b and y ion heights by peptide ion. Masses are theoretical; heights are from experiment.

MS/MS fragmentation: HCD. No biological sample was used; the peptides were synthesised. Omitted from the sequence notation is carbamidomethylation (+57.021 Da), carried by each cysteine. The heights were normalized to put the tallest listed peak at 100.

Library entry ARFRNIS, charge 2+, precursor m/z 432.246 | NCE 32
106.050 -> 17.9 (y1), 219.134 -> 6.0 (y2), 228.146 -> 10.4 (b2), 266.161 -> 35.8 (b4++)
323.183 -> 100.0 (b5++), 375.214 -> 4.5 (b3), 379.725 -> 20.9 (b6++), 396.727 -> 7.5 (y6++)
531.315 -> 6.0 (b4), 636.346 -> 58.2 (y5)

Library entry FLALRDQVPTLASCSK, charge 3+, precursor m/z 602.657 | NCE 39
147.113 -> 71.0 (y1), 234.145 -> 54.0 (y2), 261.160 -> 47.0 (b2), 332.197 -> 16.0 (b3)
394.175 -> 58.0 (y3), 432.218 -> 17.0 (y8++), 481.208 -> 88.0 (y4), 552.245 -> 87.0 (y5)
665.329 -> 73.0 (y6), 716.409 -> 51.0 (b6), 737.888 -> 4.0 (y13++), 766.376 -> 50.0 (y7)
773.406 -> 25.0 (y14++), 844.468 -> 100.0 (b7), 863.429 -> 85.0 (y8), 943.536 -> 25.0 (b8)

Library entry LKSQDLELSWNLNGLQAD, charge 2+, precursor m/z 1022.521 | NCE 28
134.045 -> 38.0 (y1), 205.082 -> 7.0 (y2), 242.186 -> 25.0 (b2), 329.218 -> 4.0 (b3)
333.140 -> 100.0 (y3), 446.225 -> 13.0 (y4), 457.277 -> 9.0 (b4), 503.246 -> 17.0 (y5)
572.304 -> 29.0 (b5), 617.289 -> 34.0 (y6), 657.838 -> 10.0 (b11++), 685.388 -> 37.0 (b6)
714.380 -> 9.0 (b12++), 730.373 -> 22.0 (y7), 771.402 -> 8.0 (b13++), 799.912 -> 53.0 (b14++)
814.430 -> 65.0 (b7), 844.416 -> 25.0 (y8), 856.454 -> 20.0 (b15++), 920.484 -> 29.0 (b16++)
927.515 -> 96.0 (b8), 956.002 -> 28.0 (b17++), 1014.547 -> 51.0 (b9), 1030.495 -> 16.0 (y9)
1117.527 -> 15.0 (y10), 1200.626 -> 31.0 (b10), 1230.611 -> 6.0 (y11), 1314.669 -> 30.0 (b11)
1359.654 -> 5.0 (y12), 1427.753 -> 35.0 (b12), 1541.796 -> 25.0 (b13), 1598.817 -> 13.0 (b14)
1711.901 -> 29.0 (b15)